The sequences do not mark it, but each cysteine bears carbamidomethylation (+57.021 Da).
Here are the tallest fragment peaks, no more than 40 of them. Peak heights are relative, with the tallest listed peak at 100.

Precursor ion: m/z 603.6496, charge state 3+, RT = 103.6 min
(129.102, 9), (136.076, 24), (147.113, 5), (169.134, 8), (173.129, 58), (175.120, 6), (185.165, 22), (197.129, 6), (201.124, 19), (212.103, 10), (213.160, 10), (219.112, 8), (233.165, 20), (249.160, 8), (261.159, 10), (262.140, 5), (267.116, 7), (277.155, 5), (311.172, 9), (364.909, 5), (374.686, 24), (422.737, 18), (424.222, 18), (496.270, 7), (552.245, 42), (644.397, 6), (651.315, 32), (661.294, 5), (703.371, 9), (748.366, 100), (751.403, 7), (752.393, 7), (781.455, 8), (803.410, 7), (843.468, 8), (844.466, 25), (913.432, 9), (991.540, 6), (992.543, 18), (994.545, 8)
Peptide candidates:
- LFYLVDPNVPVGSCTK, probable
PTMs: only the fixed ones | Calculated mass: 1807.9179 Da | Matched intensity: 60% | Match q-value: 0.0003 | From protein: Suppressor of tumorigenicity 14 protein homolog (St14, P56677) | Location: 384-399
Interpreted peaks:
(129.102, 9) [y1-H2O], (136.076, 24) [imm. Y], (147.113, 5) [y1], (169.134, 8) [internal VP-CO], (173.129, 58) [unknown], (175.120, 6) [unknown], (185.165, 22) [internal LV-CO], (197.129, 6) [internal VP], (201.124, 19) [unknown], (212.103, 10) [internal PN], (213.160, 10) [internal LV], (219.112, 8) [unknown], (233.165, 20) [a2], (249.160, 8) [internal YL-CO], (261.159, 10) [b2], (262.140, 5) [unknown], (267.116, 7) [unknown], (277.155, 5) [internal YL], (311.172, 9) [internal PNV], (364.909, 5) [unknown], (374.686, 24) [y7²⁺], (422.737, 18) [unknown], (424.222, 18) [b3], (496.270, 7) [unknown], (552.245, 42) [y5], (644.397, 6) [unknown], (651.315, 32) [y6], (661.294, 5) [unknown], (703.371, 9) [unknown], (748.366, 100) [y7], (751.403, 7) [b6], (752.393, 7) [unknown], (781.455, 8) [unknown], (803.410, 7) [unknown], (843.468, 8) [unknown], (844.466, 25) [unknown], (913.432, 9) [unknown], (991.540, 6) [unknown], (992.543, 18) [unknown], (994.545, 8) [unknown]

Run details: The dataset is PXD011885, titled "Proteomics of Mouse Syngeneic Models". Sample: Mus musculus. Sample conditions: strain: 4T1; tumor type: breast cancer; extract: membrane-enriched fraction. Protein digestion was performed with trypsin. Spectra were recorded on Q Exactive using HCD fragmentation.